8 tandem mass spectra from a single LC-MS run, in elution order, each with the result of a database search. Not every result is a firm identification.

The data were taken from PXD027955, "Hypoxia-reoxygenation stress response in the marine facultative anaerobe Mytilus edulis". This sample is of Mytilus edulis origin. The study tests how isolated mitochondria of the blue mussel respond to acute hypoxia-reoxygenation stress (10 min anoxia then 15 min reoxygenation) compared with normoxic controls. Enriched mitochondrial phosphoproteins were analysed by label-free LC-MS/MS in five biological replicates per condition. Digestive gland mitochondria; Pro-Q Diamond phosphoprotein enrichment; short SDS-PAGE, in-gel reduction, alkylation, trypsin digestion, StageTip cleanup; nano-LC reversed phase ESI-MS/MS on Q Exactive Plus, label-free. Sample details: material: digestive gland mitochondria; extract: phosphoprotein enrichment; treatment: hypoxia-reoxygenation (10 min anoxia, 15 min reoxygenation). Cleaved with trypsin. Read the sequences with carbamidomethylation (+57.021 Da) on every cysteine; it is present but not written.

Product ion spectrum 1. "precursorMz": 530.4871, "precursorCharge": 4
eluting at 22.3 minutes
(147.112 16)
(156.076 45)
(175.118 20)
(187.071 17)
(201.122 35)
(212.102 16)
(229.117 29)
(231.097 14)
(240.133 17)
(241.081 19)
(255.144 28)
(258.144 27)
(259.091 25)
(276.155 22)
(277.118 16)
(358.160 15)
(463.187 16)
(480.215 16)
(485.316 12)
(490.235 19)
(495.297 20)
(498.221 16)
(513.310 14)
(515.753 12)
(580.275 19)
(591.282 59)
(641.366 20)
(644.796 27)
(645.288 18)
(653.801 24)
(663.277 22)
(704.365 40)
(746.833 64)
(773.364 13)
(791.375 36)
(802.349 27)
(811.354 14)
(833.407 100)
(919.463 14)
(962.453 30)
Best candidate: no peptide assigned

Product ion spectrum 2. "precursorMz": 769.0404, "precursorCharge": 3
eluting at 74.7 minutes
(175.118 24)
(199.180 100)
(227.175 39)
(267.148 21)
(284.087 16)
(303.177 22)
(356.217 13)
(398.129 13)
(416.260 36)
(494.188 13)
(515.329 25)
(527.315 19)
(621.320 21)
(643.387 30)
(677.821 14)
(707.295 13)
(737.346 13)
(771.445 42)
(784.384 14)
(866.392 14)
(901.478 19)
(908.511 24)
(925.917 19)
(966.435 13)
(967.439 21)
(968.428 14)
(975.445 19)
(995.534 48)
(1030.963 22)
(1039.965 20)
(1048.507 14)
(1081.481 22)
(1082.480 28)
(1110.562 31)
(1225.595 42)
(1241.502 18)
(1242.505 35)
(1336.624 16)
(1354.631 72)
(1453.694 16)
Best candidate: IIEVN(-17.03)GENVEDDSHQQVIQR [0.55]; IIEVNGEN(-17.03)VEDDSHQQVIQR [0.15]
Ion assignments, assuming the first: 199.18 a(2), 1354.63 y(11), 995.53 y(8), 1225.60 y(10), 771.45 y(6), 227.18 b(2), 416.26 y(3), 1110.56 y(9), 643.39 y(5), 515.33 y(4), 175.12 y(1), 908.51 y(7), 1030.96 y(18)-H2O^2, 303.18 y(2), 1039.97 y(18)^2, 975.45 y(17)^2, 925.92 y(16)^2, 1453.69 y(12), 284.09 N(-17.03)GE internal, 1336.62 y(11)-H2O, 784.38 y(13)^2, 677.82 y(11)^2, 398.13 N(-17.03)GEN internal, 356.22 b(3), 966.44 y(17)-H2O^2

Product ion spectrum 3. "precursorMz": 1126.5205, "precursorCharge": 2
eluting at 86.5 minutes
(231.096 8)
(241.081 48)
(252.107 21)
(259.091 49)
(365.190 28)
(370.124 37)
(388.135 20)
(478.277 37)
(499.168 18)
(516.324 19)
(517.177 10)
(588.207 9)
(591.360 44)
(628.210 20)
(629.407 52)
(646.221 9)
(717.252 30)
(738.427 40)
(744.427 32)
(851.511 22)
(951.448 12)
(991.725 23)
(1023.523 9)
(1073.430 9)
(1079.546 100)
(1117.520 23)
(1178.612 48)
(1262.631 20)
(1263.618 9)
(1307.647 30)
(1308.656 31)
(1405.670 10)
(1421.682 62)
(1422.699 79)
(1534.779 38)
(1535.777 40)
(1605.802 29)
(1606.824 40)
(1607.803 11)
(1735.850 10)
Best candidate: EEEEEALNEVGYDDIGGVRK selected as M+1 [0.95]
Ion assignments: 1079.55 y(10), 1421.68 y(13), 629.41 y(6), 259.09 b(2), 1178.61 y(11), 241.08 b(2)-H2O, 1535.78 y(14) isotope, 1534.78 y(14), 370.12 b(3)-H2O, 744.43 y(7), 1308.66 y(12) isotope, 717.25 b(6), 1307.65 y(12), 1605.80 y(15), 1117.52 parent-NH3^2, 388.14 b(3), 628.21 b(5)-H2O, 516.32 y(5), 499.17 b(4)-H2O, 517.18 b(4), 1073.43 b(9), 646.22 b(5), 231.10 a(2)

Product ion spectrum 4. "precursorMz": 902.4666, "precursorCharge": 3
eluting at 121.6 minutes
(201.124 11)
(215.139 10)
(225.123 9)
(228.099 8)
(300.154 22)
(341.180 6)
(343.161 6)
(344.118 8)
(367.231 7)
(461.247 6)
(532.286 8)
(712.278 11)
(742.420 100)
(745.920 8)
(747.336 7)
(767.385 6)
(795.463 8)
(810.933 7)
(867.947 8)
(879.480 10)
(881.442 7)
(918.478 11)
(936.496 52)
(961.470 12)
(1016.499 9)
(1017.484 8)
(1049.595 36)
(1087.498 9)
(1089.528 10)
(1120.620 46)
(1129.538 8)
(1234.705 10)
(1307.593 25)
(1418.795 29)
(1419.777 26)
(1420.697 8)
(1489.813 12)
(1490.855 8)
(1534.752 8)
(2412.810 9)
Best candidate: ELGLNNDITNMAGGAIALGHPLAASGAR selected as M+1 [0.85]
Ion assignments: 742.42 y(8), 936.50 y(10), 1120.62 y(12), 1049.60 y(11), 1418.80 y(16), 300.15 b(3), 1489.81 y(17), 918.48 y(20)^2, 215.14 a(2), 879.48 y(9), 225.12 b(2)-H2O, 344.12 NND internal, 532.29 y(6), 867.95 y(19)^2, 810.93 y(18)^2, 461.25 y(5), 343.16 NDI internal

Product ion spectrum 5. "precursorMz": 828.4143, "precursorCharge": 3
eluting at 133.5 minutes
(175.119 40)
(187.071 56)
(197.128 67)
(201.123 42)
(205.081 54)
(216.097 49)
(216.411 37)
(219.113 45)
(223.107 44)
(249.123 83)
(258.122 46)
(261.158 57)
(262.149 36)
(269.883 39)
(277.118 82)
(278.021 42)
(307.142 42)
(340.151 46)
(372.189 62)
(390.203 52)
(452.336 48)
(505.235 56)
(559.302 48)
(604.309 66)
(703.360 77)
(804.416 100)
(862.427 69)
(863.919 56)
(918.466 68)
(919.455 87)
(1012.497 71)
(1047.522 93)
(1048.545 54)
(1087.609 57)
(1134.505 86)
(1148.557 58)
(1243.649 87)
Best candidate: EFLAWLYNDSPVKDTVVTNDR selected as M+1 [0.50]; EFIAWLYNDSPVKDTVVTNDR selected as M+1 [0.50]
Ion assignments, assuming the first: 804.42 y(7), 919.46 y(8), 1243.65 y(11), 1134.51 b(9)-H2O, 249.12 a(2), 277.12 b(2), 703.36 y(6), 918.47 y(16)^2, 197.13 PV internal, 604.31 y(5), 372.19 b(3)-H2O, 261.16 FL internal, 505.24 y(4), 390.20 b(3), 216.10 TN internal, 258.12 AW internal, 201.12 TV internal, 175.12 y(1)

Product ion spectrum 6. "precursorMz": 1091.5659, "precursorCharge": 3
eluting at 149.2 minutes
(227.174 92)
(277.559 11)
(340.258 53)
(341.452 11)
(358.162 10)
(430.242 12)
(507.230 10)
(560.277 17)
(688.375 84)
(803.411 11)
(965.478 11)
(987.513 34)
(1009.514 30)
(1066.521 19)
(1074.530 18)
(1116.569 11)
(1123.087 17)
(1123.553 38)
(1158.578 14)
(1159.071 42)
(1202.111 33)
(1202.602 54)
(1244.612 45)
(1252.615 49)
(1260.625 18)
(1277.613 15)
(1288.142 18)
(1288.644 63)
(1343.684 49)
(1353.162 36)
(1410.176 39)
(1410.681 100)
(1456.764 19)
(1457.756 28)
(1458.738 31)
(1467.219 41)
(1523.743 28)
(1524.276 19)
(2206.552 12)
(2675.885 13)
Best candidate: unassigned

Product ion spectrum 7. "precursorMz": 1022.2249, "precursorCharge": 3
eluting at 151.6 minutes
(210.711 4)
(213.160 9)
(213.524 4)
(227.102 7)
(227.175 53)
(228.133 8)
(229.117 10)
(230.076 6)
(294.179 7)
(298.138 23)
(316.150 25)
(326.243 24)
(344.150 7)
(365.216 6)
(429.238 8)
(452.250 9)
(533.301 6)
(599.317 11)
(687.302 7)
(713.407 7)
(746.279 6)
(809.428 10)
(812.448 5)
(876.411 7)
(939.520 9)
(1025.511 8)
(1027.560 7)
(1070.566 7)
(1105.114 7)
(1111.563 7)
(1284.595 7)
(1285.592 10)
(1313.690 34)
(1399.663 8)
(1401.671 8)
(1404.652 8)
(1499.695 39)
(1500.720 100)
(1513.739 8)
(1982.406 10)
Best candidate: ILVLDEATASIDLATDNKLQQVIFSAFK selected as M+1 [0.80]; ILVLDEATASIDLATDN(+0.98)KLQQVIFSAFK [0.05]
Ion assignments, assuming the first: 227.18 b(2), 316.15 SID internal, 326.24 b(3), 298.14 SID-H2O internal, 599.32 y(5), 939.52 y(8), 452.25 y(4), 294.18 y(2), 365.22 y(3)

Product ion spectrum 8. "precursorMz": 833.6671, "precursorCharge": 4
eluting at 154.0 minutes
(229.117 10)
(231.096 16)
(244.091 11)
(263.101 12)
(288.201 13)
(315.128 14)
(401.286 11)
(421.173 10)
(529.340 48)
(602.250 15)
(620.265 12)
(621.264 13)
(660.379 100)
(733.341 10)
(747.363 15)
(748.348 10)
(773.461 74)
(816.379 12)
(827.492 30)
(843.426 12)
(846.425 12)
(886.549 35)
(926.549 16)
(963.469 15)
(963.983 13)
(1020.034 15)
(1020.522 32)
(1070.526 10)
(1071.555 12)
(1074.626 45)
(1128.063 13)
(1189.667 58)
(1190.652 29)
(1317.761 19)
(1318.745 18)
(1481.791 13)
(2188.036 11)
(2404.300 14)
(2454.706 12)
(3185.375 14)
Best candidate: SAFDQAITELDTLNEDSYKDSTLIMQLLR selected as M+1 [0.99]
Ion assignments: 660.38 y(5), 773.46 y(6), 1189.67 y(10), 529.34 y(4), 1074.63 y(9), 886.55 y(7), 1317.76 y(11), 231.10 TE internal, 1020.03 y(17)^2, 602.25 b(6)-H2O, 963.47 y(16)^2, 315.13 DQA internal, 288.20 y(2), 621.26 b(6) isotope, 1128.06 y(19)^2, 620.27 b(6), 816.38 b(8)-H2O, 263.10 FD internal, 401.29 y(3), 244.09 DQ internal, 1070.53 y(18)^2, 421.17 b(4), 229.12 LD internal, 733.34 b(7)